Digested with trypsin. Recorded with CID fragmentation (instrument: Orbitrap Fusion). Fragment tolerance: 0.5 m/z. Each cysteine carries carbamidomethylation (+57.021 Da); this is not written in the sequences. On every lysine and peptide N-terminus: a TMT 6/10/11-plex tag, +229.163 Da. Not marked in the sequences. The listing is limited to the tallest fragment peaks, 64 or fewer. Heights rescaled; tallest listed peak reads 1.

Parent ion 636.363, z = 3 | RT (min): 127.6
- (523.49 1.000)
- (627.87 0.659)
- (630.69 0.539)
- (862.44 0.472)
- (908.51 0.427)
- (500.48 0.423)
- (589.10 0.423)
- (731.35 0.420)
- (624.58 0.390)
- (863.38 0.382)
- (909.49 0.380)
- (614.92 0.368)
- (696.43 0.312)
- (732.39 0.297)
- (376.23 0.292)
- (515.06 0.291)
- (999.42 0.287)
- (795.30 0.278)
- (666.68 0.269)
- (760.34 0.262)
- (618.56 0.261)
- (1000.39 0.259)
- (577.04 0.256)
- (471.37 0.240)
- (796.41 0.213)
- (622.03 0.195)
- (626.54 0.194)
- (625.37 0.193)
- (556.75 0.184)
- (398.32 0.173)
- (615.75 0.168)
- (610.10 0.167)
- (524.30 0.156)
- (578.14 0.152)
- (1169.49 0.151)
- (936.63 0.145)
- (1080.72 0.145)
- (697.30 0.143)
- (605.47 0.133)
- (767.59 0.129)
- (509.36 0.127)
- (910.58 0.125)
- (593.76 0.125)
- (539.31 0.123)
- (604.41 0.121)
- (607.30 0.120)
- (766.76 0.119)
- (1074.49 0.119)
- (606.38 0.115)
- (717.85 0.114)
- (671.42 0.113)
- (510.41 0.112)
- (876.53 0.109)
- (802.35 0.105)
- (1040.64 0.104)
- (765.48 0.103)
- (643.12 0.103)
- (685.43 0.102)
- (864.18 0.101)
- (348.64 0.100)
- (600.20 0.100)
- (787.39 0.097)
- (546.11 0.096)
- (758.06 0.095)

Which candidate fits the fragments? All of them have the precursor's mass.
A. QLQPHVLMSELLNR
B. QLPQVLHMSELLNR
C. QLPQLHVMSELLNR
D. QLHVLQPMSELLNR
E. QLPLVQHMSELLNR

B, namely QLPQVLHMSELLNR. Matched ions (b and y): 10 for A, 13 for B, 9 for C, 7 for D and 10 for E.

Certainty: 0.99
Fragment annotation: 523.49 = b7++ | 630.69 = precursor-H2O+++ | 862.44 = y7+ | 908.51 = b6+ | 500.48 = y8++ | 589.10 = b8++ | 731.35 = y6+ | 696.43 = b4+ | 999.42 = y8+ | 795.30 = b5+ | 471.37 = b2+ | 556.75 = y9++ | 697.30 = b4+ isotope